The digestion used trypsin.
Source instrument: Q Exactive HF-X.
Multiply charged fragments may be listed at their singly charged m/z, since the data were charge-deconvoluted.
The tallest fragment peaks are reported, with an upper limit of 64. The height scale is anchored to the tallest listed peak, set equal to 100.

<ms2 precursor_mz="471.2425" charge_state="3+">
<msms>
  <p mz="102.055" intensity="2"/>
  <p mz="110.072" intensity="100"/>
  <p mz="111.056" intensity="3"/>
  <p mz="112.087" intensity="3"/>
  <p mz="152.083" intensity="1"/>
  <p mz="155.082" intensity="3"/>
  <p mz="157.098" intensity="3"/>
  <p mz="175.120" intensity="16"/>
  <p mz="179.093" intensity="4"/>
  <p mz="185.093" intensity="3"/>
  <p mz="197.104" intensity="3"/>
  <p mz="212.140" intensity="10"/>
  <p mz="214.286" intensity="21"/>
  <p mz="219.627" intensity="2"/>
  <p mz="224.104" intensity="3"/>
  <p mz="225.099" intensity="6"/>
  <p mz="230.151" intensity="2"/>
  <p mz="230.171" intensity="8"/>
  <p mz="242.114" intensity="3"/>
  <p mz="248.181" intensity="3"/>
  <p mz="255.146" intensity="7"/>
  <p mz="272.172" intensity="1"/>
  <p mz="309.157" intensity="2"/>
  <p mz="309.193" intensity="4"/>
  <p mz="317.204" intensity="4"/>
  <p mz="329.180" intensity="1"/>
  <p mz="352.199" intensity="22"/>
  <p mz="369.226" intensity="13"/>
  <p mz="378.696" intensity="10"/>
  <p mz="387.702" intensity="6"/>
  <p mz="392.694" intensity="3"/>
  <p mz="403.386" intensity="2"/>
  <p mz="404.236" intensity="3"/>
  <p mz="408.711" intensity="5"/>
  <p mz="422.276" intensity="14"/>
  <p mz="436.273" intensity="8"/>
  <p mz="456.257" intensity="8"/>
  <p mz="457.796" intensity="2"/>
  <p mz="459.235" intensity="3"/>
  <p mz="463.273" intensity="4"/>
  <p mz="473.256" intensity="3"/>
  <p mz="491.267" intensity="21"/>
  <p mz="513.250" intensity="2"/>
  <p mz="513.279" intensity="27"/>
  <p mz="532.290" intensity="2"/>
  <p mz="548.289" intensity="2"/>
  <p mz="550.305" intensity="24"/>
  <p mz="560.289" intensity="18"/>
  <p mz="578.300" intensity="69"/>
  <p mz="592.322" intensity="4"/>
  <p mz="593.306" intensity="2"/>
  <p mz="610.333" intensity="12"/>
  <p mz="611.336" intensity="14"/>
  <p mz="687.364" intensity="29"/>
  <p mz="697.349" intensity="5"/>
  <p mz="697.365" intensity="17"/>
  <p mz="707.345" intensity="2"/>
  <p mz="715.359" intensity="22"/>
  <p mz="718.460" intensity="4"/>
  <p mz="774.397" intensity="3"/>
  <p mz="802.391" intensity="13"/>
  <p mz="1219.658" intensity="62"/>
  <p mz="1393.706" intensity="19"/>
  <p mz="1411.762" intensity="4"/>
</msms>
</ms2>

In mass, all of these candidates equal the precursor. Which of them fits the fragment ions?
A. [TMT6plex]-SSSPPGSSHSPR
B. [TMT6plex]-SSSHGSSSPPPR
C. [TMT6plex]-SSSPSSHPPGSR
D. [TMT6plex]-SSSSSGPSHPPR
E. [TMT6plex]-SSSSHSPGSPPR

E; [TMT6plex]-SSSSHSPGSPPR.

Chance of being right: 99%
Fragment ions: 175.120 = y1; 272.172 = y2; 369.226 = y3; 456.257 = y4; 513.279 = y5; 610.333 = y6; 697.365 = y7; 317.204 = b1; 404.236 = b2; 491.267 = b3; 578.300 = b4; 715.359 = b5; 802.391 = b6; 255.146 = y2-17; 352.199 = y3-17; 219.627 = y4-18^2; 592.322 = y6-18; 593.306 = y6-17; 408.711 = y8-18^2; 473.256 = b3-18; 560.289 = b4-18; 697.349 = b5-18; 392.694 = b6-18^2; 513.250 = b9-18^2; 463.273 = a3; 550.305 = a4; 687.364 = a5; 774.397 = a6; 155.082 = internal PG; 157.098 = internal SP-28; 185.093 = internal SP; 197.104 = internal SH-28; 224.104 = internal SPG-18; 225.099 = internal SH; 242.114 = internal SPG; 110.072 = imm(H); 112.087 = imm(R-17); 230.171 = cleaved tag